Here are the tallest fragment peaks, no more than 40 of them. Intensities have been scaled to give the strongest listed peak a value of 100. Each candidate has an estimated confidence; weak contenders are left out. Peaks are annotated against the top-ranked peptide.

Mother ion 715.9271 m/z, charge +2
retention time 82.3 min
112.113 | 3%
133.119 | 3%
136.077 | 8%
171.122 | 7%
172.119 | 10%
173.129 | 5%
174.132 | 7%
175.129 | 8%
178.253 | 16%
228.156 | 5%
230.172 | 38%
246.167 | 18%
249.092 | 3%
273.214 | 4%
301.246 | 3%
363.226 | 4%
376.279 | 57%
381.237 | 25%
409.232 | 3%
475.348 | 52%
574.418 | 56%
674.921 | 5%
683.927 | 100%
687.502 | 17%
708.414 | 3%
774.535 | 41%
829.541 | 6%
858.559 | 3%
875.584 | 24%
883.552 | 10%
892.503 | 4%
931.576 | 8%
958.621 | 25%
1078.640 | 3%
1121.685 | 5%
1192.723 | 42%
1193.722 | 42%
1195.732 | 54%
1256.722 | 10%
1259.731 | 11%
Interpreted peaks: y1 376.279; y2 475.348; y3 574.418; y4 687.502; y5 774.535; y6 875.584; y6-NH3 858.559; Y immonium 136.077; intact tag 230.172
Plausible peptides: {"(+229.16)-YM(+31.99)TSIVVK(+229.16)": "90%"}
Modifications: a TMT 6/10/11-plex tag on the N-terminus, dioxidation on M2 and a TMT 6/10/11-plex tag on K8
Intensity explained: 39%
Bond coverage: 6 of 7
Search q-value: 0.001
Protein match: Major membrane immunogen, membrane-anchored lipoprotein (Dhaf_1503, B8FP30)
Residues: 314-321
Organism: Desulfitobacterium hafniense
Precursor neutral mass: 1429.840 Da
Order taken from the database: Y1-M2

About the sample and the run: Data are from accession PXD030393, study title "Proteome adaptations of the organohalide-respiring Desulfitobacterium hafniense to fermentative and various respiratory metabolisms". organism=Desulfitobacterium hafniense DCB-2. The sample: strain: DCB-2; material: cells; extract: OFF-Gel peptide fraction; fraction: 08. The proteins were cleaved with trypsin. Recorded with HCD fragmentation (instrument: Orbitrap Fusion Lumos).